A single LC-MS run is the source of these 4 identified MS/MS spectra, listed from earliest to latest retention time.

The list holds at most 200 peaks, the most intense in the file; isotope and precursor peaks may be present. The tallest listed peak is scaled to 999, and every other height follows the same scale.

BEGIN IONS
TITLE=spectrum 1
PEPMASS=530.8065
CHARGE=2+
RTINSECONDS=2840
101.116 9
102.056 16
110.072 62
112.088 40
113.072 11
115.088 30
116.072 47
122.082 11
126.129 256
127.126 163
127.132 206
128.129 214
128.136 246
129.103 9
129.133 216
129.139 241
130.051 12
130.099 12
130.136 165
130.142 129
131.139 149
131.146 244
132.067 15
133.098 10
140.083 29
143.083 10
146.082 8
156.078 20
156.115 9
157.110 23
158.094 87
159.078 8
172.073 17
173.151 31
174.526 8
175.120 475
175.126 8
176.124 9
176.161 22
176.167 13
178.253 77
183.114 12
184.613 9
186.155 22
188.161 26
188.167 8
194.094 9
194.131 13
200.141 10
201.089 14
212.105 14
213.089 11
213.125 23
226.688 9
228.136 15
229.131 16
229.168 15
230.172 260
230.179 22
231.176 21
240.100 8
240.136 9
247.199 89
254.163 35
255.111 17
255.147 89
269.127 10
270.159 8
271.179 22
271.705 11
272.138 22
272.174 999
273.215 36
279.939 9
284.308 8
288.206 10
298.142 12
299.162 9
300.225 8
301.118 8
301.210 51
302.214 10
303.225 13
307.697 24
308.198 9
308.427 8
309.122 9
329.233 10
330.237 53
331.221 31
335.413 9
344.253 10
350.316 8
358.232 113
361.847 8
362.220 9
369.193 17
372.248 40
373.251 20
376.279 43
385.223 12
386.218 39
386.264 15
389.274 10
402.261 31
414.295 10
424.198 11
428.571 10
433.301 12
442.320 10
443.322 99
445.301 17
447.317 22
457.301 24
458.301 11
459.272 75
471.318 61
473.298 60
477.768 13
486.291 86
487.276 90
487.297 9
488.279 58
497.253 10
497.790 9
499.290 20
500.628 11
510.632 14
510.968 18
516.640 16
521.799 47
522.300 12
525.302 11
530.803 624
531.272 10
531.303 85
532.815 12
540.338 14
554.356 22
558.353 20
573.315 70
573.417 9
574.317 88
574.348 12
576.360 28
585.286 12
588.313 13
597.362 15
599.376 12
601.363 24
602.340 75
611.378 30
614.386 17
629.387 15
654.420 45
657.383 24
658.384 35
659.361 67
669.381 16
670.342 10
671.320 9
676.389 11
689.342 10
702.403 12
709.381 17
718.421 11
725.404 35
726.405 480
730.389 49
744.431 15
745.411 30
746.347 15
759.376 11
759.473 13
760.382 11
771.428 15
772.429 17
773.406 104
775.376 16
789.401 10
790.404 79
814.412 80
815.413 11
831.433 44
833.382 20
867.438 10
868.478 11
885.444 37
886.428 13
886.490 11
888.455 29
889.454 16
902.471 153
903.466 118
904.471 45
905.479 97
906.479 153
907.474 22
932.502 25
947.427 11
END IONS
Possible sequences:
* (tmt)-TAAEGNLR (99%)
Bonds covered: 7 of 7 | Specificity: one end was not made by the enzyme
Explained peaks: 102.056 = E immonium, 112.088 = R-NH3 immonium, 126.129 = reporter ion, 127.126 = reporter ion, 127.132 = reporter ion, 128.129 = reporter ion, 128.136 = reporter ion, 129.133 = reporter ion, 129.139 = reporter ion, 130.136 = reporter ion, 130.142 = reporter ion, 131.139 = reporter ion, 131.146 = reporter ion, 157.110 = y1-H2O, 158.094 = y1-NH3, 175.120 = y1, 176.124 = y1 iso1, 230.172 = cleaved tag, 231.176 = cleaved tag iso1, 271.179 = y2-NH3, 288.206 = y2, 303.225 = a1, 331.221 = b1, 385.223 = y3-NH3, 402.261 = b2, 445.301 = a3, 459.272 = y4, 473.298 = b3, 521.799 = parent-H2O²⁺, 522.300 = parent-H2O²⁺ iso1, 530.803 = parent²⁺, 531.303 = parent²⁺ iso1, 574.348 = a4, 588.313 = y5, 602.340 = b4, 659.361 = b5, 730.389 = y7, 745.411 = a6, 773.406 = b6, 868.478 = b7-H2O, 886.490 = b7

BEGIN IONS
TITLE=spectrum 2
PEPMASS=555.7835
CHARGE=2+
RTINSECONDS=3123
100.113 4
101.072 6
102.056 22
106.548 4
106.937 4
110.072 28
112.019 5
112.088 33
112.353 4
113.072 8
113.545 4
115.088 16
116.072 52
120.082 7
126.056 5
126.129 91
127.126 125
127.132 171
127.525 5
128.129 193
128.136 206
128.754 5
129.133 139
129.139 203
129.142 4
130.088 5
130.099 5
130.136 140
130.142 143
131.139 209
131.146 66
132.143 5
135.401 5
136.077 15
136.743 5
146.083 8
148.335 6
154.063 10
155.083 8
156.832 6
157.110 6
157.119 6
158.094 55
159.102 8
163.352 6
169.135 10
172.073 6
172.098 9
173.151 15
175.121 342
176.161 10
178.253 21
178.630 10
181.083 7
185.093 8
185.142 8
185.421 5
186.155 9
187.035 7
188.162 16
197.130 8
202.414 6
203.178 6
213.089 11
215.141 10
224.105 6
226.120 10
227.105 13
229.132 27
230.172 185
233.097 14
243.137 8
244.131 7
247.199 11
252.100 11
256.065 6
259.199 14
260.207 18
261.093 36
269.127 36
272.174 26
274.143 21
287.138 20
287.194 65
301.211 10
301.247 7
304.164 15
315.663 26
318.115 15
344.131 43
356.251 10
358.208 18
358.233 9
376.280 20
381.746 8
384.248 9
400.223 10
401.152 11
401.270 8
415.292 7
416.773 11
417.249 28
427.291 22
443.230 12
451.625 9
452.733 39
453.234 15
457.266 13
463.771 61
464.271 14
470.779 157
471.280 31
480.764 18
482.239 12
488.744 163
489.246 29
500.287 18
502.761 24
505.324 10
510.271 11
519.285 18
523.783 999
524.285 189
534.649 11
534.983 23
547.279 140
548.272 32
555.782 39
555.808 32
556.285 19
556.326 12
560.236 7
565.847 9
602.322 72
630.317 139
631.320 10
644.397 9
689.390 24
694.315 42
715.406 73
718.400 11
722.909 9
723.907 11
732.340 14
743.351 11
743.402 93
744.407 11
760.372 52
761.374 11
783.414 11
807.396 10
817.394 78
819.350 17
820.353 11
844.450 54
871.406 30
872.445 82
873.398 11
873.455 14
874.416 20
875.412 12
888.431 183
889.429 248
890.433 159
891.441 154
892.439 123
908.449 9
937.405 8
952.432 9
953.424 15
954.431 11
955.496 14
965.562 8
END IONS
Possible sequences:
* (tmt)-GPM(diox)M(ox)LER (90%)
Bonds covered: 6 of 6
Explained peaks: 102.056 = E immonium, 112.088 = R-NH3 immonium, 126.129 = reporter ion, 127.126 = reporter ion, 127.132 = reporter ion, 128.129 = reporter ion, 128.136 = reporter ion, 129.133 = reporter ion, 129.139 = reporter ion, 129.142 = reporter ion, 130.136 = reporter ion, 130.142 = reporter ion, 131.139 = reporter ion, 131.146 = reporter ion, 132.143 = reporter ion iso1, 157.110 = y1-H2O, 158.094 = y1-NH3, 175.121 = y1, 230.172 = cleaved tag, 259.199 = a1, 287.138 = y2-NH3, 287.194 = b1, 304.164 = y2, 356.251 = a2, 384.248 = b2, 400.223 = y3-NH3, 417.249 = y3, 500.287 = y4-CH4SO, 519.285 = a3, 523.783 = parent-CH4SO²⁺, 524.285 = parent-CH4SO²⁺ iso1, 547.279 = b3, 555.782 = parent²⁺, 556.285 = parent²⁺ iso1, 630.317 = b4-CH4SO, 631.320 = b4-CH4SO iso1, 694.315 = b4, 743.402 = b5-CH4SO, 744.407 = b5-CH4SO iso1, 760.372 = y6-CH4SO, 761.374 = y6-CH4SO iso1, 807.396 = b5, 872.445 = b6-CH4SO, 873.455 = b6-CH4SO iso1

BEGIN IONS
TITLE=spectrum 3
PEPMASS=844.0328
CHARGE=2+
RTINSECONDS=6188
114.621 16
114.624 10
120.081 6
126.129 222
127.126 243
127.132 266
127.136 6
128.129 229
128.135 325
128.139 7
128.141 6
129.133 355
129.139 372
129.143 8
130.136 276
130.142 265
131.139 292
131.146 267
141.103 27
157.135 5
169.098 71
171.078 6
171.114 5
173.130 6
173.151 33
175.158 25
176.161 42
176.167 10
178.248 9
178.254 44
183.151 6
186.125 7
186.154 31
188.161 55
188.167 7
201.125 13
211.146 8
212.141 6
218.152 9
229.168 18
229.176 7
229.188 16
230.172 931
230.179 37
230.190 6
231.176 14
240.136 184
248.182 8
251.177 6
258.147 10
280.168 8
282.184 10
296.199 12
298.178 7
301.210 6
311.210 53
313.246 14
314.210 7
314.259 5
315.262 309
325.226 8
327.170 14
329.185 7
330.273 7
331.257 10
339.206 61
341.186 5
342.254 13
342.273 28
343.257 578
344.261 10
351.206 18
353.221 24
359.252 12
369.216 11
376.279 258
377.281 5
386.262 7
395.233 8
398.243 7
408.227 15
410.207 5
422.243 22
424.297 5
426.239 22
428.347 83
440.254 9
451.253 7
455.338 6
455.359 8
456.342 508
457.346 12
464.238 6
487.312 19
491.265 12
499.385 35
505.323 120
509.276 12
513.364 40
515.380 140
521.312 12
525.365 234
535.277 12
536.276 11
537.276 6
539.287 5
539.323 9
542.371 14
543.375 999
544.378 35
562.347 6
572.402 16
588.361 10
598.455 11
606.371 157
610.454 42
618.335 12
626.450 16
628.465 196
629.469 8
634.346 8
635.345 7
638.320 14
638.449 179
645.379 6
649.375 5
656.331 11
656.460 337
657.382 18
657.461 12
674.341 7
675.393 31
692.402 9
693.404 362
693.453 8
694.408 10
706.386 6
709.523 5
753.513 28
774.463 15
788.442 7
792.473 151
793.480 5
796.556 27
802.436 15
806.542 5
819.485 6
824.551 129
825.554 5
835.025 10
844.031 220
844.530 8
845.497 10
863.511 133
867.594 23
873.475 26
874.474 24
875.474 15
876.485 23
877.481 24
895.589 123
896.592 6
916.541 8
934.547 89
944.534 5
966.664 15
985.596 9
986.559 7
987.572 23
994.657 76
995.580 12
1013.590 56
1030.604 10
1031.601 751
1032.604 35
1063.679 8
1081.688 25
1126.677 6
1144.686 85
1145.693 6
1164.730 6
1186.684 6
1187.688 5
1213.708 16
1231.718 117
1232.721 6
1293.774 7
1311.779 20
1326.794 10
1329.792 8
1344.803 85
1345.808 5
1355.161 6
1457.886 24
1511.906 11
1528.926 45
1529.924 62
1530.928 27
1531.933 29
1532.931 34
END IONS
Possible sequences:
* (tmt)-LLSLPAAVSTEK(tmt) (99%)
Bonds covered: 11 of 11 | Specificity: one end was not made by the enzyme
Explained peaks: 126.129 = reporter ion, 127.126 = reporter ion, 127.132 = reporter ion, 127.136 = reporter ion, 128.129 = reporter ion, 128.135 = reporter ion, 128.139 = reporter ion, 128.141 = reporter ion, 129.133 = reporter ion, 129.139 = reporter ion, 129.143 = reporter ion, 130.136 = reporter ion, 130.142 = reporter ion, 131.139 = reporter ion, 131.146 = reporter ion, 141.103 = internal PA-CO, 169.098 = internal PA, 171.114 = internal AV, 173.130 = internal LS-CO, 183.151 = internal LP-CO, 201.125 = internal LS, 211.146 = internal LP, 230.172 = cleaved tag, 231.176 = cleaved tag iso1, 240.136 = internal PAA, 258.147 = internal AVS, 280.168 = internal SLP-H2O, 282.184 = internal LPA, 296.199 = internal LSL-H2O, 298.178 = internal SLP, 314.210 = internal LSL, 315.262 = a1, 329.185 = internal AAVS, 339.206 = internal PAAV, 343.257 = b1, 344.261 = b1 iso1, 353.221 = internal LPAA, 359.252 = y1-NH3, 369.216 = internal SLPA, 376.279 = y1, 377.281 = y1 iso1, 426.239 = internal PAAVS, 428.347 = a2, 456.342 = b2, 457.346 = b2 iso1, 487.312 = y2-H2O, 505.323 = y2, 515.380 = a3, 525.365 = b3-H2O, 543.375 = b3, 544.378 = b3 iso1, 588.361 = y3-H2O, 606.371 = y3, 628.465 = a4, 629.469 = a4 iso1, 638.449 = b4-H2O, 656.460 = b4, 657.461 = b4 iso1, 675.393 = y4-H2O, 693.404 = y4, 694.408 = y4 iso1, 753.513 = b5, 774.463 = y5-H2O, 792.473 = y5, 793.480 = y5 iso1, 796.556 = a6, 806.542 = b6-H2O, 824.551 = b6, 825.554 = b6 iso1, 835.025 = parent-H2O²⁺, 844.031 = parent²⁺, 844.530 = parent²⁺ iso1, 863.511 = y6, 867.594 = a7, 895.589 = b7, 896.592 = b7 iso1, 916.541 = y7-H2O, 934.547 = y7, 966.664 = a8, 994.657 = b8, 1013.590 = y8-H2O, 1031.601 = y8, 1032.604 = y8 iso1, 1063.679 = b9-H2O, 1081.688 = b9, 1126.677 = y9-H2O, 1144.686 = y9, 1145.693 = y9 iso1, 1164.730 = b10-H2O, 1213.708 = y10-H2O, 1231.718 = y10, 1232.721 = y10 iso1, 1293.774 = b11-H2O, 1311.779 = b11, 1326.794 = y11-H2O, 1344.803 = y11, 1345.808 = y11 iso1

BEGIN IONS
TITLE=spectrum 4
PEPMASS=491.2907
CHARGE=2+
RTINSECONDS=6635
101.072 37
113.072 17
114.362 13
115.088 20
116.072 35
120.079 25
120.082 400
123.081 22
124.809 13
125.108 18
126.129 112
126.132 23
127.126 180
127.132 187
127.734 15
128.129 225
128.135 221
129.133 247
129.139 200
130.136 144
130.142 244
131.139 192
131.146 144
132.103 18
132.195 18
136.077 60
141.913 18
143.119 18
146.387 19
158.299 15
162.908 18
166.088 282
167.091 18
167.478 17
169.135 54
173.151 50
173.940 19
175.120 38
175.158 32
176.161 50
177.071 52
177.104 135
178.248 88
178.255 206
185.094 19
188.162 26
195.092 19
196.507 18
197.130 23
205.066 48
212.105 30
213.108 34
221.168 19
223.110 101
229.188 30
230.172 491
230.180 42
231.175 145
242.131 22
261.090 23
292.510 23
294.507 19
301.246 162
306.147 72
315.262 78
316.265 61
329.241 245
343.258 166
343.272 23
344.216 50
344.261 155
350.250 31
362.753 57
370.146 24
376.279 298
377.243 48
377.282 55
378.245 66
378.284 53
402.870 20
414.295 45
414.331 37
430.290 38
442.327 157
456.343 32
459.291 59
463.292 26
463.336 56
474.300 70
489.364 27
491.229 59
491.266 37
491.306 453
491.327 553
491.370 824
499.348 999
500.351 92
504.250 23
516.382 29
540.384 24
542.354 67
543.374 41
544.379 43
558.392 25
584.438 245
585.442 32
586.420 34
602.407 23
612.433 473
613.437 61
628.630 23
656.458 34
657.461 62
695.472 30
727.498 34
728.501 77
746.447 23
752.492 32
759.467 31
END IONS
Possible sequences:
* (tmt)-VIGIM(ox)GF (98%)
Bonds covered: 6 of 6 | Specificity: one end was not made by the enzyme
Explained peaks: 120.082 = F immonium, 126.129 = reporter ion, 126.132 = reporter ion, 127.126 = reporter ion, 127.132 = reporter ion, 128.129 = reporter ion, 128.135 = reporter ion, 129.133 = reporter ion, 129.139 = reporter ion, 130.136 = reporter ion, 130.142 = reporter ion, 131.139 = reporter ion, 131.146 = reporter ion, 166.088 = y1, 167.091 = y1 iso1, 177.071 = internal M(ox)G-CO, 205.066 = internal M(ox)G, 223.110 = y2, 230.172 = cleaved tag, 231.175 = cleaved tag iso1, 301.246 = a1, 306.147 = y3-CH4SO, 329.241 = b1, 370.146 = y3, 414.331 = a2, 442.327 = b2, 459.291 = parent-CH4SO²⁺, 499.348 = b3, 500.351 = b3 iso1, 584.438 = a4, 585.442 = a4 iso1, 612.433 = b4, 613.437 = b4 iso1, 695.472 = b5-CH4SO, 752.492 = b6-CH4SO, 759.467 = b5

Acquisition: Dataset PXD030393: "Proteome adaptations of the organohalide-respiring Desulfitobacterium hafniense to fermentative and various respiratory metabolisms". Material from Desulfitobacterium hafniense DCB-2 was analysed. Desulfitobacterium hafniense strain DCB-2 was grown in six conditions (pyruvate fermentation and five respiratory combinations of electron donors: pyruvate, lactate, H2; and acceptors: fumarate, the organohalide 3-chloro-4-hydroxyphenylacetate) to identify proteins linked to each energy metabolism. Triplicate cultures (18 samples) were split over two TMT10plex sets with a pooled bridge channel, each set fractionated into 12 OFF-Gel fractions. Cell pellets sonicated, SDS-solubilised, FASP digestion with Lys-C/trypsin, TMT10plex labelling, pooled, OFF-Gel fractionation into 12 fractions; nano RP C18 LC on Orbitrap Fusion Lumos, top-speed DDA with HCD. The sample: strain: DCB-2; material: cells; extract: OFF-Gel peptide fraction; fraction: 07. Protein digestion was performed with trypsin. How were the spectra acquired? On Orbitrap Fusion Lumos, using HCD.